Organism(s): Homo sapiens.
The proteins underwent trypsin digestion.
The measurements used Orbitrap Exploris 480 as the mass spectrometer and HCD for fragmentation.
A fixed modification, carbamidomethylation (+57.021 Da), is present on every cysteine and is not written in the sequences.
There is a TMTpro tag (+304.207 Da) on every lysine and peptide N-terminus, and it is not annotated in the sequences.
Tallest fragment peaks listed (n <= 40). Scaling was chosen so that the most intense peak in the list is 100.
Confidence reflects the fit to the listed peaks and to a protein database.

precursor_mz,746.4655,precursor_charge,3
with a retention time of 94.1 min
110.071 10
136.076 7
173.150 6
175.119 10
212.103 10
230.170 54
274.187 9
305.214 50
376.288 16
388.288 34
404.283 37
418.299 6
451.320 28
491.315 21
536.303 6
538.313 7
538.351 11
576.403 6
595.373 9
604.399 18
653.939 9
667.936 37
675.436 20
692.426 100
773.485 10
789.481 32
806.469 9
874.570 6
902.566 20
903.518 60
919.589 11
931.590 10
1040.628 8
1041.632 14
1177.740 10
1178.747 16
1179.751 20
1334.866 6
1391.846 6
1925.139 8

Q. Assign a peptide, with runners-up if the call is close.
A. VSLANLKPNPGSK - 0.99

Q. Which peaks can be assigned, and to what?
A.
451.320: y1
538.351: y2
595.373: y3
692.426: y4
806.469: y5
903.518: y6
404.283: b1
491.315: b2
604.399: b3
675.436: b4
789.481: b5
902.566: b6
1334.866: b7
667.936: b7++
773.485: b9++
376.288: a1
576.403: a3
874.570: a6
212.103: internal-PN
305.214: tag ion

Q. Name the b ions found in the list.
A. b1, b2, b3, b4, b5, b6, b7 and b9.

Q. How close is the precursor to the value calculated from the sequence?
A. The mass error is +1.0 ppm, as the calculated m/z is 746.4648.

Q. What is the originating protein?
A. Large ribosomal subunit protein uL15m (MRPL15, Q9P015), residues 22 to 34.